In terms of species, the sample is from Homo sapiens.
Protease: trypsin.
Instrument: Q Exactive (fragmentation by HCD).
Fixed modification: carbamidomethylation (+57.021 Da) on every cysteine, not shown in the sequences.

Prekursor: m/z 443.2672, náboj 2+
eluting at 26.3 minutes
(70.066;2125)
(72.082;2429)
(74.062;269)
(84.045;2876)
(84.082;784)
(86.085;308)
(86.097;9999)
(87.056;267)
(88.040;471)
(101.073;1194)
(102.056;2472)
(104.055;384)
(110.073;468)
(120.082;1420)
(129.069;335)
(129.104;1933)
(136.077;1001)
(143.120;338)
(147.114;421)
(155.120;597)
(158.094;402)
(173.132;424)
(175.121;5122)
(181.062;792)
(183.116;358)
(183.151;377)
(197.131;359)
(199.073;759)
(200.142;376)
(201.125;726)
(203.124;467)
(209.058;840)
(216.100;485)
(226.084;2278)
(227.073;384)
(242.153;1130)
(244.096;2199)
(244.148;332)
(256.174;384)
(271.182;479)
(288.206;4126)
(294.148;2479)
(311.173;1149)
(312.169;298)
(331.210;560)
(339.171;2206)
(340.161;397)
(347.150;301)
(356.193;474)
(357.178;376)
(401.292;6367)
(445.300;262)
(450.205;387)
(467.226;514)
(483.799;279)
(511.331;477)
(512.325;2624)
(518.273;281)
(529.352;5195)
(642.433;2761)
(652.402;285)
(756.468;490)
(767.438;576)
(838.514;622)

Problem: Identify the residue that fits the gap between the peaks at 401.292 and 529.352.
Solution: The step is 128.060; glutamine (Q) has residue mass 128.059 and matches it.

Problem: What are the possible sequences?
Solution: ENLQIIR
How sure: 99%
Could also be: none close

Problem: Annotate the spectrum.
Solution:
- 84.045: imm E-H2O
- 86.097: imm L/I
- 87.056: imm N
- 101.073: imm Q
- 102.056: a1
- 158.094: y1-NH3
- 175.121: y1
- 216.100: a2
- 226.084: b2-H2O
- 242.153: internal LQ
- 244.096: b2
- 271.182: y2-NH3
- 288.206: y2
- 339.171: b3-H2O
- 357.178: b3
- 401.292: y3
- 467.226: b4-H2O
- 512.325: y4-NH3
- 529.352: y4
- 642.433: y5

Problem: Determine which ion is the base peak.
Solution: Peak m/z 86.097 -> imm L/I: the immonium ion of leucine or isoleucine.

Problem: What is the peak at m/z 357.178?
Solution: For m/z 357.178, the assignment is b3: the first 3 residues (ENL), charge 1+.

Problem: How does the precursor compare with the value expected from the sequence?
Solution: The error is +13.4 ppm, given a calculated m/z of 443.2613.

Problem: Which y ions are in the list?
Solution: y1, y2, y3, y4 and y5.